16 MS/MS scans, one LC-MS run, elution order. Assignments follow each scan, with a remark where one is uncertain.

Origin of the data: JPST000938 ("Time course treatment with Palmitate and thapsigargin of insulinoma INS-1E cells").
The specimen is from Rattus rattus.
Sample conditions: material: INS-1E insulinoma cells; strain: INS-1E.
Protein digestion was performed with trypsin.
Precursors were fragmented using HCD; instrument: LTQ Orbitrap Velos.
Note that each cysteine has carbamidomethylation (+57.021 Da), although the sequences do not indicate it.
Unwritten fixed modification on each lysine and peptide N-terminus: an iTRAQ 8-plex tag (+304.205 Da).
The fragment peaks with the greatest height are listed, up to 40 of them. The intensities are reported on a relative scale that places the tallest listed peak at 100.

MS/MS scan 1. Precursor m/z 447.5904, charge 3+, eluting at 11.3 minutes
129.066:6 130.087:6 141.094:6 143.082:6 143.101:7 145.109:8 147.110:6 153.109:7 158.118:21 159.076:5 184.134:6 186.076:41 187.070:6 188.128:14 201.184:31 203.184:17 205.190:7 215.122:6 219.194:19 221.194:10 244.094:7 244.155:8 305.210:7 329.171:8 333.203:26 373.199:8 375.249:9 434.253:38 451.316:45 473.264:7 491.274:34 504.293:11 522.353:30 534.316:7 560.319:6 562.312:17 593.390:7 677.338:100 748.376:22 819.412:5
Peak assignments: {"677.338": "b4", "451.316": "y1", "434.253": "b1", "491.274": "b2", "522.353": "y2", "748.376": "b5", "562.312": "b3", "473.264": "b2-H2O", "534.316": "a3", "593.390": "y3", "244.094": "internal GAD", "305.210": "whole tag", "187.070": "internal AD", "143.082": "internal AA", "129.066": "internal GA", "819.412": "b6", "159.076": "internal AD-CO"}
ID: EGADAAAK (99%)
Chemical formula: C43[13C]14H97N15[15N]2O19
Theoretical neutral mass: 1339.7557 Da
Mass error: -4.7 ppm
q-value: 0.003

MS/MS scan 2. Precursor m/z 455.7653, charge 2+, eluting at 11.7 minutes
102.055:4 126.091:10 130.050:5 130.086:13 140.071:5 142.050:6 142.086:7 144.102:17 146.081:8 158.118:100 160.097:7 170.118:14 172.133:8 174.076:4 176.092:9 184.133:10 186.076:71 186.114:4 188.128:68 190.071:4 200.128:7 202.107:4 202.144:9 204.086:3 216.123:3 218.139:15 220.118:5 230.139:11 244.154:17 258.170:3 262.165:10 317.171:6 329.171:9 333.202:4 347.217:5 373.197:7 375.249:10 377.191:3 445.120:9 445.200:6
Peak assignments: none made
ID: unidentified

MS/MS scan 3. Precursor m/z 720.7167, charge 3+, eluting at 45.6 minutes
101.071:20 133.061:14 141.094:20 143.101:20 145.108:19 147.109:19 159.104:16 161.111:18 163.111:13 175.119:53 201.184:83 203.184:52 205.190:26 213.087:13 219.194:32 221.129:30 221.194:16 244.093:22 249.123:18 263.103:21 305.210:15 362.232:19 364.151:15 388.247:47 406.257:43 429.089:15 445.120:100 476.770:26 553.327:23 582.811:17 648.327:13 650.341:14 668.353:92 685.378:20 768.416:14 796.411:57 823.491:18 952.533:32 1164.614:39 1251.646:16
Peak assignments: {"668.353": "b3", "796.411": "b4", "175.119": "y1", "406.257": "b1", "1164.614": "y7", "952.533": "y5", "476.770": "y5 2+", "553.327": "b2", "101.071": "Q immonium", "823.491": "y4", "582.811": "y7 2+", "1251.646": "y8", "305.210": "whole tag", "650.341": "b3-H2O", "768.416": "a4"}
ID: TFDQLSPDESKER (99%)
Chemical formula: C79[13C]14H150N24[15N]2O32
Theoretical neutral mass: 2159.1320 Da
Mass error: -1.7 ppm
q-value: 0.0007

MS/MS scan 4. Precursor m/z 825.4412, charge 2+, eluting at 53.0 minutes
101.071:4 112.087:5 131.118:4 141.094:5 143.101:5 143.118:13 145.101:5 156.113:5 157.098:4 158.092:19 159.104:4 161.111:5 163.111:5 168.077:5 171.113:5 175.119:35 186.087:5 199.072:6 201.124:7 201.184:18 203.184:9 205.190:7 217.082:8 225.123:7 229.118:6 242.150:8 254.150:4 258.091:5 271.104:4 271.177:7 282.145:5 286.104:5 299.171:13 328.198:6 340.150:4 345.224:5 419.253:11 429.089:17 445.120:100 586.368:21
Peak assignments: {"175.119": "y1", "586.368": "y5", "158.092": "y1-NH3", "299.171": "internal LQG", "419.253": "b1", "271.177": "y2-NH3", "328.198": "y3-NH3", "112.087": "R-NH3 immonium", "345.224": "y3", "101.071": "Q immonium"}
ID: NGGSSELDLQGIR (90%)
Chemical formula: C61[13C]7H116N21[15N]O25
Theoretical neutral mass: 1648.8687 Da
Mass error: -0.5 ppm
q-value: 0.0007
Source protein: Canopy FGF signaling regulator 2 (Cnpy2, F7F9V5)

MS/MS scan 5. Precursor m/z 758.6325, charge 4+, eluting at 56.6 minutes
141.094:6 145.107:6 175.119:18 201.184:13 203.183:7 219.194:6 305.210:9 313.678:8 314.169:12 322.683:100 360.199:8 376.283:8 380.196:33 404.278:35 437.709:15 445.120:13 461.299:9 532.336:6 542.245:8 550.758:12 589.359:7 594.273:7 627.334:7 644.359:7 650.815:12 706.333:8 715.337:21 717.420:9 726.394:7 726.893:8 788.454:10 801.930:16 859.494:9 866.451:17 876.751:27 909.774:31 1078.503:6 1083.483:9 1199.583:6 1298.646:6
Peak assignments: {"322.683": "y5 2+", "404.278": "b1", "380.196": "y6 2+", "876.751": "y25 3+", "715.337": "y12 2+", "175.119": "y1", "866.451": "b15 2+", "801.930": "b14 2+", "437.709": "y7 2+", "550.758": "y9 2+", "314.169": "y5-NH3 2+", "650.815": "y11 2+", "788.454": "b7", "461.299": "b2", "1083.483": "y9-NH3", "717.420": "b6", "305.210": "whole tag", "859.494": "b8", "376.283": "a1", "360.199": "y3", "706.333": "y12-H2O 2+", "542.245": "y9-NH3 2+", "644.359": "y5", "627.334": "y5-NH3", "589.359": "b4", "594.273": "y10 2+", "532.336": "b3", "1078.503": "y18-NH3 2+"}
ID: VGAGAGAAPFREVDEISPEDDQRANR (99%)
Chemical formula: C120[13C]7H203N40[15N]O45
Theoretical neutral mass: 3030.5062 Da
Mass error: -1.7 ppm
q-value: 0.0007
Source protein: RNA-binding protein 15 (Rbm15, M0R3Z8)

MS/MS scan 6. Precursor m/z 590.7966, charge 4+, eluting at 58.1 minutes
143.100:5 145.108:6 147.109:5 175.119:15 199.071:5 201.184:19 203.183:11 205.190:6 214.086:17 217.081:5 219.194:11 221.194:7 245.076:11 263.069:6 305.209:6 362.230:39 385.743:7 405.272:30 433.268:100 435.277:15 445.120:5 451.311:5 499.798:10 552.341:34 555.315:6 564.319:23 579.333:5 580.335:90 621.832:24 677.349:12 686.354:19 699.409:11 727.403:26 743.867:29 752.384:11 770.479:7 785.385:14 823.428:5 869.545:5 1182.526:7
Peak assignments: {"433.268": "b2", "580.335": "b3", "362.230": "b1", "552.341": "a3", "405.272": "a2", "743.867": "y9 2+", "727.403": "b4", "621.832": "y7 2+", "564.319": "y6 2+", "686.354": "y8 2+", "435.277": "y4 2+", "175.119": "y1", "677.349": "y8-H2O 2+", "245.076": "internal DE", "699.409": "a4", "499.798": "y5 2+", "385.743": "y3 2+", "770.479": "y3", "555.315": "y6-H2O 2+", "263.069": "internal M[Oxidation]D", "305.209": "whole tag", "217.081": "internal DE-CO", "869.545": "y4"}
ID: GAFFM[Oxidation]DEDEEVYKR (99%)
Chemical formula: C91[13C]14H158N24[15N]2O33S
Theoretical neutral mass: 2359.1616 Da
Mass error: -1.8 ppm
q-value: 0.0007

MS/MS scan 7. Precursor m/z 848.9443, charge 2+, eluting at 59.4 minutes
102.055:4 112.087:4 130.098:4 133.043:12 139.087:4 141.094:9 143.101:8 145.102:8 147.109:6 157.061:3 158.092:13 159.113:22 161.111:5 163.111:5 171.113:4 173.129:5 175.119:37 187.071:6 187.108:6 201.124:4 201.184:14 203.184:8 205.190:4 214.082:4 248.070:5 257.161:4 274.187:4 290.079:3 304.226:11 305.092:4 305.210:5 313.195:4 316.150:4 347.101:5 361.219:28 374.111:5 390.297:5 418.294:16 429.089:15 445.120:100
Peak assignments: {"175.119": "y1", "361.219": "y3", "418.294": "b1", "158.092": "y1-NH3", "133.043": "C(cam) immonium", "390.297": "a1", "347.101": "internal GEC", "305.210": "whole tag", "257.161": "y2-NH3", "274.187": "y2", "316.150": "internal SID", "305.092": "internal CSG", "112.087": "R-NH3 immonium", "102.055": "E immonium"}
ID: LLGECSGSIDSVR (90%)
Chemical formula: C63[13C]7H121N20[15N]O25S
Theoretical neutral mass: 1695.8768 Da
Mass error: -1.6 ppm
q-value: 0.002

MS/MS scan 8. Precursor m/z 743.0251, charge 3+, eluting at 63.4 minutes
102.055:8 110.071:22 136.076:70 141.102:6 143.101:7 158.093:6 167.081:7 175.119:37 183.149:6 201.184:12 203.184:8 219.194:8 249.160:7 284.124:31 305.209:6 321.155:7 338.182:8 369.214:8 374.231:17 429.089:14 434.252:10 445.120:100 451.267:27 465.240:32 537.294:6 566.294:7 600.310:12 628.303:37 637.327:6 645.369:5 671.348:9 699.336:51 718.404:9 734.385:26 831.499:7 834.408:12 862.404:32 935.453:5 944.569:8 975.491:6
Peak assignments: {"136.076": "Y immonium", "699.336": "b3", "628.303": "b2", "175.119": "y1", "862.404": "b4", "465.240": "b1", "284.124": "internal PAD", "451.267": "y3", "734.385": "y6", "834.408": "a4", "600.310": "a2", "671.348": "a3", "338.182": "y2", "102.055": "E immonium", "321.155": "y2-NH3", "566.294": "y4", "637.327": "y5", "975.491": "b5", "158.093": "y1-NH3", "305.209": "whole tag", "935.453": "y8"}
ID: CYAYIETSSNPADIYR (99%)
Chemical formula: C91[13C]7H147N24[15N]O32S
Theoretical neutral mass: 2226.0570 Da
Mass error: -1.6 ppm
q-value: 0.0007

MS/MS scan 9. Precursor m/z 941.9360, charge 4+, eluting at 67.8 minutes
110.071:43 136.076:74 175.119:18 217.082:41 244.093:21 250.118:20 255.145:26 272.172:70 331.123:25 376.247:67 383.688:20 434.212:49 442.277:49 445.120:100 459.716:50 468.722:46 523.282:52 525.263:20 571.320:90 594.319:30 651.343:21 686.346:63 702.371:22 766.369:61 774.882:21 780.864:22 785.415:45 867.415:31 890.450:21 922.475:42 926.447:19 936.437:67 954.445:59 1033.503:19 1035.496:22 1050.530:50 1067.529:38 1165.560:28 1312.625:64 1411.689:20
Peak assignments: {"571.320": "y5", "136.076": "Y immonium", "272.172": "y2", "936.437": "b7-H2O", "376.247": "b1", "1312.625": "y11", "686.346": "y6", "766.369": "b5", "954.445": "b7", "523.282": "b2", "1050.530": "y9", "442.277": "y4", "785.415": "y7", "110.071": "H immonium", "922.475": "y8", "217.082": "internal DT", "1067.529": "b8", "867.415": "b6", "594.319": "b3", "1165.560": "y10", "255.145": "y2-NH3", "331.123": "internal SEN", "702.371": "b5-CH4SO", "890.450": "b7-CH4SO", "651.343": "b4", "244.093": "internal EN", "774.882": "y13 2+", "1411.689": "y12", "926.447": "a7", "1033.503": "y9-NH3", "175.119": "y1"}
ID: AM[Oxidation]AGDTSLSENYAFAGM[Oxidation]YHVFDQHVDEAVPR (99%)
Chemical formula: C157[13C]7H242N43[15N]O54S2
Theoretical neutral mass: 3763.7190 Da
Mass error: -1.1 ppm
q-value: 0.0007
Source protein: WD repeat domain 13 (Wdr13, G3V6Q3)

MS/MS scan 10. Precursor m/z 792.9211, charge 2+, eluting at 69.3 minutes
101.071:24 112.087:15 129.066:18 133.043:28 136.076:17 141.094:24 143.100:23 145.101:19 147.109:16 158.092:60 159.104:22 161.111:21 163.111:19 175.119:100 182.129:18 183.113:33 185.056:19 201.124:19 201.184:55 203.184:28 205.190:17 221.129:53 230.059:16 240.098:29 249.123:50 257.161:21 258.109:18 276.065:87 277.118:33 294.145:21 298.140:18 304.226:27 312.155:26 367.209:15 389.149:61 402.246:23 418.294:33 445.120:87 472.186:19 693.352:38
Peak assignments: {"175.119": "y1", "389.149": "internal CDL", "158.092": "y1-NH3", "693.352": "b3", "418.294": "b1", "133.043": "C(cam) immonium", "101.071": "Q immonium", "402.246": "y3", "257.161": "y2-NH3", "112.087": "R-NH3 immonium"}
ID: LCDLTFEQVR (90%)
Chemical formula: C62[13C]7H113N18[15N]O21S
Theoretical neutral mass: 1583.8284 Da
Mass error: -0.5 ppm
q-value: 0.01

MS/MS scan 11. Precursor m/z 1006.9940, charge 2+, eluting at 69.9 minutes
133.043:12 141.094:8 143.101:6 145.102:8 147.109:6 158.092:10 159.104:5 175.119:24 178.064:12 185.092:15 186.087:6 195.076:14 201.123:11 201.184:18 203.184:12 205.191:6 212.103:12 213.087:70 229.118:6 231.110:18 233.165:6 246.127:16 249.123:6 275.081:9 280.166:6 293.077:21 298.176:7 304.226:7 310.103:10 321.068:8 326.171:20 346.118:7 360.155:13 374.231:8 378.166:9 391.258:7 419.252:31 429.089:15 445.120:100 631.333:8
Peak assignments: {"419.252": "b1", "175.119": "y1", "133.043": "C(cam) immonium", "158.092": "y1-NH3", "631.333": "b3", "391.258": "a1"}
ID: NPDIFTEVANCCIR (60%); or something else (40%)

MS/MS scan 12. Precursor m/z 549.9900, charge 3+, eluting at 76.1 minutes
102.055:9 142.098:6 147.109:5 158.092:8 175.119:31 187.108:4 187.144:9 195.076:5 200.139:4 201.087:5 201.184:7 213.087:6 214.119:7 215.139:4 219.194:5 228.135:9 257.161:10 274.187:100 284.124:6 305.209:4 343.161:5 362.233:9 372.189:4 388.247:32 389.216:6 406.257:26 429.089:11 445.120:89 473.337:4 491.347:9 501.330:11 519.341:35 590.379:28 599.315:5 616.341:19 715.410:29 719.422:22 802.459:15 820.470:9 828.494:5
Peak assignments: {"274.187": "y2", "519.341": "b2", "175.119": "y1", "715.410": "y6", "590.379": "b3", "406.257": "b1", "719.422": "b4", "616.341": "y5", "802.459": "b5-H2O", "501.330": "b2-H2O", "257.161": "y2-NH3", "820.470": "b5", "228.135": "internal NL", "102.055": "E immonium", "491.347": "a2", "187.144": "internal TL-CO", "158.092": "y1-NH3", "214.119": "internal VN", "389.216": "y3", "201.087": "internal AE", "599.315": "y5-NH3", "828.494": "y7", "343.161": "internal NLD", "305.209": "whole tag", "200.139": "internal NL-CO", "372.189": "y3-NH3", "215.139": "internal TL"}
ID: TLAETLVNLDVR (99%)
Chemical formula: C65[13C]7H126N19[15N]O23
Theoretical neutral mass: 1646.9510 Da
Mass error: -1.7 ppm
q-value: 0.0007

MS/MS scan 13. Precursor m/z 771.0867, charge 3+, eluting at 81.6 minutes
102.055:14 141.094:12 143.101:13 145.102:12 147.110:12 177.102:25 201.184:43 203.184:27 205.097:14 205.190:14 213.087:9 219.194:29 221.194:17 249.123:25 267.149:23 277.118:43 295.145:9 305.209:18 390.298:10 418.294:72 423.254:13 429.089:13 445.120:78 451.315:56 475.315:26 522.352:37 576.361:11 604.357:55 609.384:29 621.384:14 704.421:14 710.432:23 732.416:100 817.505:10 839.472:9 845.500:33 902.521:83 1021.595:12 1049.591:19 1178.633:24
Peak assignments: {"732.416": "b4", "902.521": "b6", "418.294": "b1", "451.315": "y1", "604.357": "b3", "277.118": "internal FE", "522.352": "y2", "845.500": "b5", "609.384": "y3", "475.315": "b2", "249.123": "internal FE-CO", "177.102": "internal GF-CO", "1178.633": "b8", "710.432": "y4", "267.149": "internal FF-CO", "1049.591": "b7", "305.209": "whole tag", "205.097": "internal GF", "102.055": "E immonium", "704.421": "a4", "1021.595": "a7", "576.361": "a3", "817.505": "a5", "390.298": "a1", "839.472": "y5", "295.145": "internal FF"}
ID: LGEQLGFEFFETSAK (99%)
Chemical formula: C93[13C]14H163N23[15N]2O31
Theoretical neutral mass: 2310.2357 Da
Mass error: +1.1 ppm
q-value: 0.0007
Source protein: Ras-related protein Rab-3C (Rab3c, P62824)

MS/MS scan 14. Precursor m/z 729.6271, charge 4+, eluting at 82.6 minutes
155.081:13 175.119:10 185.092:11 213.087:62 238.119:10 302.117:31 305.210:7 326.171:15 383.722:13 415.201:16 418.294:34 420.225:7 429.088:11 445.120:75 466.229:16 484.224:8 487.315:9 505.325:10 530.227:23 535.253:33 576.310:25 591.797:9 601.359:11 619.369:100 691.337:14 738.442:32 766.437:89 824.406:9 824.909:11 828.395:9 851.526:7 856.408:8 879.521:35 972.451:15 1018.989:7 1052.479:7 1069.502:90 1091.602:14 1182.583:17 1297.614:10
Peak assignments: {"619.369": "b3", "1069.502": "y10", "766.437": "b4", "213.087": "internal PD", "879.521": "b5", "418.294": "b1", "535.253": "y10 2+", "738.442": "a4", "302.117": "internal PGM[Oxidation]", "576.310": "y5", "530.227": "internal PGM[Oxidation]ID", "1182.583": "y11", "415.201": "internal LPGM[Oxidation]", "326.171": "internal LPD", "972.451": "y9", "691.337": "y6", "1091.602": "b7", "155.081": "internal PG", "601.359": "b3-H2O", "185.092": "internal PD-CO", "824.909": "y16-CH4SO 2+ iso1", "505.325": "b2", "1297.614": "y12", "175.119": "y1", "828.395": "y7", "487.315": "b2-H2O", "824.406": "y16-CH4SO 2+", "591.797": "y11 2+", "856.408": "y16 2+", "1018.989": "y19 2+", "851.526": "a5", "1052.479": "y10-NH3", "305.210": "whole tag"}
ID: LSNFLPDLPGM[Oxidation]IDLPGSHDNSSLR (98%)
Chemical formula: C120[13C]7H203N34[15N]O41S
Theoretical neutral mass: 2914.4802 Da
Mass error: -0.3 ppm
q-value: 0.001
Source protein: Mediator of RNA polymerase II transcription subunit 19 (Med19, D3ZAP1)

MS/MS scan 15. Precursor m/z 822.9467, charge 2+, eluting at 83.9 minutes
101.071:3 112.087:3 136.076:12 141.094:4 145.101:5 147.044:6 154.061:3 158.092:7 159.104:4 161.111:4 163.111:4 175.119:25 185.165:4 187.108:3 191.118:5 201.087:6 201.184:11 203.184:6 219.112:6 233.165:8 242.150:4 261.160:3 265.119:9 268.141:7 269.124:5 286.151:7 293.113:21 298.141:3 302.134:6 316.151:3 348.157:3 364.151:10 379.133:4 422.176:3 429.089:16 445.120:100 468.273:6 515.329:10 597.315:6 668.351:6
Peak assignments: {"175.119": "y1", "136.076": "Y immonium", "515.329": "y4", "158.092": "y1-NH3", "286.151": "y2-NH3", "468.273": "b1", "668.351": "b3", "302.134": "internal SDV", "597.315": "b2", "316.151": "internal ISD", "298.141": "internal ISD-H2O", "101.071": "Q immonium", "348.157": "internal EAF", "112.087": "R-NH3 immonium"}
ID: YEAFISDVLQR (99%)
Chemical formula: C68[13C]7H117N18[15N]O22
Theoretical neutral mass: 1643.8826 Da
Mass error: -2.3 ppm
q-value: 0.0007
Source protein: Protein UXT (Uxt, Q63ZY7)

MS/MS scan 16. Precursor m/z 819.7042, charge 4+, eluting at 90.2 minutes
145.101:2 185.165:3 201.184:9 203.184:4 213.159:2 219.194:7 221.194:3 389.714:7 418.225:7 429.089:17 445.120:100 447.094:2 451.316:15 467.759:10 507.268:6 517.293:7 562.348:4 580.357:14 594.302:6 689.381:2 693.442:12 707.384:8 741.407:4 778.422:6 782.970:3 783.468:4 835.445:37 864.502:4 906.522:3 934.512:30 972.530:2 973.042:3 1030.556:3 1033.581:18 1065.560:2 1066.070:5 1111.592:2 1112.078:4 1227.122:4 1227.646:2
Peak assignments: {"835.445": "b6", "934.512": "b7", "1033.581": "b8", "451.316": "y1", "580.357": "y2", "693.442": "y3", "707.384": "b4", "778.422": "b5", "594.302": "b3", "507.268": "b2", "1066.070": "y16 2+ iso1", "864.502": "y12 2+", "1227.122": "b21-NH3 2+", "562.348": "y2-H2O", "1112.078": "b19 2+ iso1", "783.468": "y11 2+ iso1", "906.522": "a7", "782.970": "y11 2+", "973.042": "y14 2+ iso1", "185.165": "internal VI-CO", "1065.560": "y16 2+", "1111.592": "b19 2+", "689.381": "b4-H2O", "213.159": "internal VI", "972.530": "y14 2+"}
ID: SDSLAGVVIADSEYPSRVAFTLLEK (99%)
Chemical formula: C133[13C]14H239N35[15N]2O46
Theoretical neutral mass: 3274.7910 Da
Mass error: -1.0 ppm
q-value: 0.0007
Source protein: Synaptobrevin homolog YKT6 (Ykt6, Q5EGY4)